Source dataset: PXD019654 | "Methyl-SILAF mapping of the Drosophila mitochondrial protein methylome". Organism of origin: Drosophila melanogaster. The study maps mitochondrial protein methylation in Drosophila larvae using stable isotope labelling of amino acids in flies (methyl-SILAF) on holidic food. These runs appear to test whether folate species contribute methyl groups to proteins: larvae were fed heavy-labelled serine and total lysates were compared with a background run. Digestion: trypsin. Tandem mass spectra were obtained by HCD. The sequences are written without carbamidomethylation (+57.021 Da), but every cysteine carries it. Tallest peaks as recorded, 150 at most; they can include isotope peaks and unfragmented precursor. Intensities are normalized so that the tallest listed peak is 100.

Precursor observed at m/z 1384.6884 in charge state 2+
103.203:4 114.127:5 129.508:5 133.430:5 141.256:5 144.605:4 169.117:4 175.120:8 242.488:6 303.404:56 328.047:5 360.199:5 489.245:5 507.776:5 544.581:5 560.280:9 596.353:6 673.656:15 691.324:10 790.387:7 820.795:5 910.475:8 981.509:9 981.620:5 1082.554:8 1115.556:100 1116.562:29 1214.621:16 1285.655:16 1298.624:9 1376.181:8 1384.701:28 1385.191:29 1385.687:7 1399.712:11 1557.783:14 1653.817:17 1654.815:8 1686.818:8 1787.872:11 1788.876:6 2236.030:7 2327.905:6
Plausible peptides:
* KVGTFFTEATESANAVPVEVMAENAR: near certain
Molecular formula: C120H190N32O41S; Monoisotopic mass: 2767.3487 Da; Precursor mass error: +4.9 ppm; Intensity explained: 61%; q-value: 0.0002; Neutral mass: 2767.362 Da
Interpreted peaks: y1 = 175.120 | y3 = 360.199 | y4 = 489.245 | y5 = 560.280 | y6 = 691.324 | y7 = 790.387 | y10 = 1115.556 | y11 = 1214.621 | y12 = 1285.655 | y13 = 1399.712 | y15 = 1557.783 | y16 = 1686.818 | y17 = 1787.872 | y21 = 2236.030 | b8 = 910.475 | b9 = 981.509 | b10 = 1082.554 | b12 = 1298.624 | b16 = 1653.817 | precursor-NH3++ = 1376.181 | y10 isotope = 1116.562 | b16 isotope = 1654.815 | y17 isotope = 1788.876